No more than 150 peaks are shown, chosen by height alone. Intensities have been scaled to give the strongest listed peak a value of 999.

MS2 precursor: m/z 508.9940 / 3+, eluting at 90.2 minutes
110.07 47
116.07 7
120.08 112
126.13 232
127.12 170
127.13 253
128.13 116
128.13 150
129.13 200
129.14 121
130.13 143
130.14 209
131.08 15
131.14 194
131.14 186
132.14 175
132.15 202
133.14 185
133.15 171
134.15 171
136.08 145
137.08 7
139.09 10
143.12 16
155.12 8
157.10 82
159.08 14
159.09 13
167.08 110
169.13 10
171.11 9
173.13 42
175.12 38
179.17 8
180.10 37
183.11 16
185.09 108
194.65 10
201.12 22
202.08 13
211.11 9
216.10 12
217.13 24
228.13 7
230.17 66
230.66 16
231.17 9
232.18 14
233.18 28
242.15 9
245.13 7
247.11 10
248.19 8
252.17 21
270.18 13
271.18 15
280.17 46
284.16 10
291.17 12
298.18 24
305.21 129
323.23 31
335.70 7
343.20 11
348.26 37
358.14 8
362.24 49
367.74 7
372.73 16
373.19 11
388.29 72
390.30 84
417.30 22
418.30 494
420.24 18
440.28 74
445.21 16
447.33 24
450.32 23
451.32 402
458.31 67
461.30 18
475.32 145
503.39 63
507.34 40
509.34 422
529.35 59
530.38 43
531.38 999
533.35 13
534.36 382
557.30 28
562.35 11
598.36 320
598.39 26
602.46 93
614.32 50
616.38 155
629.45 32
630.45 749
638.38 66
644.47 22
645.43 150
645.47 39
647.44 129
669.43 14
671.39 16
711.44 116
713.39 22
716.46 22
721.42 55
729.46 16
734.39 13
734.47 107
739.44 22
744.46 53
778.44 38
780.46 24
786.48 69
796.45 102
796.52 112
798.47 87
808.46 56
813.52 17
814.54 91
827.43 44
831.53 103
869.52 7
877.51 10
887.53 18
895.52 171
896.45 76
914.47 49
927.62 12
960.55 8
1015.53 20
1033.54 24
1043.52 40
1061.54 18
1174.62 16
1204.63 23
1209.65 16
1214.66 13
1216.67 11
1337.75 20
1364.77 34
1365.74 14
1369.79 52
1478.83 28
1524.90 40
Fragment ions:
126.13  reporter
127.12  reporter
127.13  reporter
128.13  reporter
128.13  reporter
129.13  reporter
129.14  reporter
130.13  reporter
130.14  reporter
131.14  reporter
131.14  reporter
132.14  reporter
132.15  reporter
133.14  reporter
133.15  reporter
134.15  reporter
157.10  int. PS-CO
167.08  int. PS-H2O
173.13  int. SL-CO
183.11  int. SL-H2O
185.09  int. PS
201.12  int. SL
280.17  int. PSL-H2O
284.16  int. VPS
291.17  y2-NH3++
298.18  int. PSL
305.21  intact tag
390.30  a1
418.30  b1
445.21  int. PSLM(ox)
451.32  y1
503.39  a2
531.38  b2
534.36  y2-CH4SO
598.36  y2
602.46  a3
630.45  b3
647.44  y3-CH4SO
711.44  y3
734.47  y4-CH4SO
780.46  y4-H2O
796.52  b5-H2O
798.47  y4
814.54  b5
831.53  y5-CH4SO
877.51  y5-H2O
895.52  y5
927.62  b6
Rank 1: (tmtpro)-LLVPSLM(ox)K(tmtpro)
How sure: 0.99
Lower-ranked matches: nothing close
Molecular formula: C58[13C]14H127N11[15N]4O17S
Calculated mass: 1523.9606 Da
Precursor mass error: -0.3 ppm
Matched intensity: 69%
Bonds covered: 7 of 7
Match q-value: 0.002
Protein: Ubiquitin conjugation factor E4 (Ube4b, A0A8I6GAW9)
Residues: 1051-1058
Observed mass: 1523.960 Da
Order taken from the database: none

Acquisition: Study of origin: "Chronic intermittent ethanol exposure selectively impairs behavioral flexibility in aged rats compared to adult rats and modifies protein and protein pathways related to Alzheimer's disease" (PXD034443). The specimen is from Rattus norvegicus. Sample conditions: material: hippocampus; time: young adult (8 weeks old at start); tmt mix: ethanol gavage and water gavage rats; fraction: 1. The proteins had been digested by trypsin. Analysis was carried out on Q Exactive HF.